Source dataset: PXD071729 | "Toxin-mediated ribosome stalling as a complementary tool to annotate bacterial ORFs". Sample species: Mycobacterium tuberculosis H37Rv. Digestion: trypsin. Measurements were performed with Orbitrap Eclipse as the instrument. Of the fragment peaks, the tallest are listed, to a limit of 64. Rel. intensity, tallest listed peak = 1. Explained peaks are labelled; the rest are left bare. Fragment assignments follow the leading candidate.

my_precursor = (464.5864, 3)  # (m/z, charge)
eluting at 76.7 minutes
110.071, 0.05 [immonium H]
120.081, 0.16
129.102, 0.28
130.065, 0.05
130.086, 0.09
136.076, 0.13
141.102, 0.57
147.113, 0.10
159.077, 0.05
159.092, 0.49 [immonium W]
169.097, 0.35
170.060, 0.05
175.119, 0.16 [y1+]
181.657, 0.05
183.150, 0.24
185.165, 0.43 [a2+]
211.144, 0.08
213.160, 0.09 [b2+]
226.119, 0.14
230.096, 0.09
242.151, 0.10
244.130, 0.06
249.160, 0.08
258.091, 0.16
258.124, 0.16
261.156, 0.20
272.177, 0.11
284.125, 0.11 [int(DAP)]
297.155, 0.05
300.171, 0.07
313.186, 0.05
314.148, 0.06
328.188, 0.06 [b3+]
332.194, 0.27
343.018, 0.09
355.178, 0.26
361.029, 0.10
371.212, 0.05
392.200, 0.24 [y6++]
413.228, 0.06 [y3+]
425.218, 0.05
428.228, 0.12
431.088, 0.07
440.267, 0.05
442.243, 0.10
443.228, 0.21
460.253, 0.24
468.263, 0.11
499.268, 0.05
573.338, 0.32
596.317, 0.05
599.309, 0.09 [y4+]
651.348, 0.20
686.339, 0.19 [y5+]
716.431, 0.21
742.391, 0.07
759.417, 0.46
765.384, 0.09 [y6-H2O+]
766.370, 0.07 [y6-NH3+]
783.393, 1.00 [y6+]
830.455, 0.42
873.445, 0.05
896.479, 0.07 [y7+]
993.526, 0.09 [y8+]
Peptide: LVDAPLPSWTHR (very strong)
Molecular formula: C64H98N18O17; Theoretical neutral mass: 1390.7357 Da; Precursor mass error: +1.2 ppm; From protein: Mycolipanoate synthase (msl3, A0A089QRB9); Residues: 866-877; Species: Mycobacterium tuberculosis; Neutral mass: 1390.737 Da